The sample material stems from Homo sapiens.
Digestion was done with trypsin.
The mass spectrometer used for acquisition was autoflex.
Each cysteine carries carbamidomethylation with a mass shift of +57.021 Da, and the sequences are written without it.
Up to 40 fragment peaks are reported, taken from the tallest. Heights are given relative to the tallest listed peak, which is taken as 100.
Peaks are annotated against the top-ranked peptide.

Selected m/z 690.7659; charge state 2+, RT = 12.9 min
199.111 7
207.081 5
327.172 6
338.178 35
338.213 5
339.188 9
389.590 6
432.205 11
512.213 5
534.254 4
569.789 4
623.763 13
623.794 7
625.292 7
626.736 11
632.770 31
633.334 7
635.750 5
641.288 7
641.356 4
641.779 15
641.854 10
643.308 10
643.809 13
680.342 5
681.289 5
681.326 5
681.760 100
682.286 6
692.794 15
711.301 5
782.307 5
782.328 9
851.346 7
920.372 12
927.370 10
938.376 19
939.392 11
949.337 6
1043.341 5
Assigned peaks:
y2 +YR 338.178
y6 782.328
y7 +S[+79.9663] 949.337
b4 432.205
b9 1043.341
y4-H2O 534.254
y7-H3PO4 851.346
y8-H3PO4 938.376
b3-H2O 327.172
parent-H3PO4++ 641.779
parent-H2O++ 681.760
Putative peptide: ESKSS[+79.9663]DDVDYR
Assignment confidence: very likely
Other contenders: none
Elemental formula: C52H82N15O27P | Calculated monoisotopic mass: 1379.5242 Da | Mass error: -5.0 ppm | Backbone bonds with an ion: 3 of 10 | Taxon: Homo sapiens | Measured neutral mass: 1379.517 Da